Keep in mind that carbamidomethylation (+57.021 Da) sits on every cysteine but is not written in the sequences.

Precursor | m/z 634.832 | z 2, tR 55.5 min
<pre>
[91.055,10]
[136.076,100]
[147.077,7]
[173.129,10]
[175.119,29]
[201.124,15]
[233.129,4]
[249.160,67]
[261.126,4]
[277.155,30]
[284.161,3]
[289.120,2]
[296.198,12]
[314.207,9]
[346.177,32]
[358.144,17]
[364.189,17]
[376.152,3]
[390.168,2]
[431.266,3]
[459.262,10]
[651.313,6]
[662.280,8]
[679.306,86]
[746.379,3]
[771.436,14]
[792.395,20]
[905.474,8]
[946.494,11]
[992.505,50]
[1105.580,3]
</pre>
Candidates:
1) YLSLLPYT[+27.9949]DR (probable, 85%)
2) another sequence or form (outside chance, 15%)
Calculated monoisotopic mass: 1267.6449 Da; Intensity explained: 86%; Bonds covered: 5 of 9; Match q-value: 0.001; Order not fixed by the main ion series: Y1-L2, P6-D9
Peak identities:
Y immonium: 136.076
internal LS-CO: 173.129
y1: 175.119
internal LS: 201.124
internal PY-CO: 233.129
a2: 249.160
internal PY: 261.126
b2: 277.155
internal LSL-H2O: 296.198
internal LSL: 314.207
b3-H2O: 346.177
b3: 364.189
internal PYT[+27.9949]: 390.168
b4-H2O: 459.262
y5-NH3: 662.280
y5: 679.306
y6: 792.395
y7: 905.474
y8: 992.505

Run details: Enzymatic digestion was performed using trypsin. The spectra were recorded with HCD fragmentation.